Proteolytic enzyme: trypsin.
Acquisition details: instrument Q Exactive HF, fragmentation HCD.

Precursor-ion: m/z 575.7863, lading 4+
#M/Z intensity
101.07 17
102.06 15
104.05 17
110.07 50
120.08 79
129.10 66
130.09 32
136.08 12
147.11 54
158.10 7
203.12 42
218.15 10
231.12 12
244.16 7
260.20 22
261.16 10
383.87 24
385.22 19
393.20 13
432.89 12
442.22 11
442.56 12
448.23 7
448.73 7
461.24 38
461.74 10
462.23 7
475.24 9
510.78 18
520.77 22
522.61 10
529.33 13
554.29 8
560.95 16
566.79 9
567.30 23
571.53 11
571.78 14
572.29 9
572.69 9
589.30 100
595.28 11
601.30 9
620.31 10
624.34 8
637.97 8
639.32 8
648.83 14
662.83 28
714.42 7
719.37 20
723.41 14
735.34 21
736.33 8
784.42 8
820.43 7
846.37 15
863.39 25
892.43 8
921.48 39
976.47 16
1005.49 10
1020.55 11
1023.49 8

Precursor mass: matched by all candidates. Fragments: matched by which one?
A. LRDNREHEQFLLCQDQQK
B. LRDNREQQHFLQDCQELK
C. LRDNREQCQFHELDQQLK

LRDNREQQHFLQDCQELK, choice B. For the b and y ions, the match counts are 8 for A, 20 for B and 6 for C.

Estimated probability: 99%
Annotation:
imm Q	101.07
imm E	102.06
imm H	110.07
imm F	120.08
y1-H2O	129.10
y1-NH3	130.09
y1	147.11
y2	260.20
b3	385.22
b9 3+	393.20
b10 3+	442.22
b10 3+ iso1	442.56
b7-NH3 2+	448.23
b8 2+	520.77
b12 3+	522.61
b13 3+	560.95
p-NH3 4+	571.53
p-NH3 4+ iso1	571.78
b9 2+	589.30
b14 3+	595.28
y14 3+	601.30
y5	620.31
b15 3+	637.97
y15 3+	639.32
b10 2+	662.83
b11 2+	719.37
y6	735.34
y7-NH3	846.37
y7	863.39
b14 2+	892.43
y8	976.47
b8-NH3	1023.49